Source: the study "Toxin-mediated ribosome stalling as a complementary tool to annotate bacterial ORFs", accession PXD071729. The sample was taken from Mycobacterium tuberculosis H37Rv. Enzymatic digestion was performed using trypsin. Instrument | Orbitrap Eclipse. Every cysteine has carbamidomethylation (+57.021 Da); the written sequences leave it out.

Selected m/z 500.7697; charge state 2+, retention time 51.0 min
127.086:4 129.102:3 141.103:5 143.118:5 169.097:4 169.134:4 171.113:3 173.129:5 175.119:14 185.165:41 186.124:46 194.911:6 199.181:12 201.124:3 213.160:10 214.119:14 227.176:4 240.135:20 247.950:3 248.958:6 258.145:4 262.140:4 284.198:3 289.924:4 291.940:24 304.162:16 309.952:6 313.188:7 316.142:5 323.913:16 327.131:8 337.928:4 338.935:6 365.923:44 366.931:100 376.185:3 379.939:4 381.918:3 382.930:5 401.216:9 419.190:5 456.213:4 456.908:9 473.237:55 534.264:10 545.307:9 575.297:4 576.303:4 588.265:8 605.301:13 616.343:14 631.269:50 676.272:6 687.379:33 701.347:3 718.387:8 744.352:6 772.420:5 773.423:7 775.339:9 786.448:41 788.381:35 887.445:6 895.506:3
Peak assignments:
y1-H2O+	129.10
a2+	185.17
b2+	213.16
y2+	262.14
internal DPN	327.13
y3+	376.19
y4-NH3+	456.21
y4+	473.24
y5+	588.27
y6+	701.35
y7+	788.38
y8+	887.45
Sequences that fit:
1. LVSLDPNDK	99%
PTMs: none | Calculated mass: 999.5237 Da | Mass error: +1.2 ppm | Matched intensity: 22% | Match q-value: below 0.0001 | Taxon: Mycobacterium tuberculosis | Order not fixed by the main ion series: D8-K9
Probable co-eluting peptide: NVVAAGLAER, 2+, precursor 500.28. Ions: y1+ 175.12, b2+ 214.12, y2+ 304.16, b3+ 313.19, y5+ 545.31, y6+ 616.34, y7+ 687.38, y8+ 786.45